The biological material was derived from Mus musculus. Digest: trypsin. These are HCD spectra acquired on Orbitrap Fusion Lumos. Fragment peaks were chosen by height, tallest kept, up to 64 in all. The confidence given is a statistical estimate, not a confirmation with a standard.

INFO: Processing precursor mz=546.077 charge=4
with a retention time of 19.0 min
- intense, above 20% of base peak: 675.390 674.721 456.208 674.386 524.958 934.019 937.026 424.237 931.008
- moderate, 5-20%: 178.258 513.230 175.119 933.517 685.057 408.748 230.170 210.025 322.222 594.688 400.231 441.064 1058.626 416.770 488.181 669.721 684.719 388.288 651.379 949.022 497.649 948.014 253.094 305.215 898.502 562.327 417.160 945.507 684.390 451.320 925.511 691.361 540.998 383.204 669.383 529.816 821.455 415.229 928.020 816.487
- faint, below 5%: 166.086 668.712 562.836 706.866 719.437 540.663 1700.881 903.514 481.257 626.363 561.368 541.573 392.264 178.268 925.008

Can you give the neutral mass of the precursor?
Taking the proton mass 1.00728 off the m/z and then multiplying by 4 gives 2180.279 Da.

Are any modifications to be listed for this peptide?
Yes, as follows: a TMTpro tag on the N-terminus, a TMTpro tag on K5 and a TMTpro tag on K8.

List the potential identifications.
(+304.21)-AGEEK(+304.21)PEK(+304.21)PQR
Est. probability: 99%

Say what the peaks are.
y1 175.119 | intact tag 305.215 | y3-NH3 383.204 | y3 400.231 | y4++ 416.770 | y7+++ 497.649 | y6++ 529.816 | y8+++ 540.663 | y8+++ 13C 540.998 | parent-H2O++++ 541.573 | b5++ 562.327 | b8+++ 594.688 | b10+++ 669.721 | b7++ 675.390 | b4 691.361 | y10++ 903.514 | y6 1058.626

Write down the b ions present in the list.
b4, b5, b7, b8 and b10.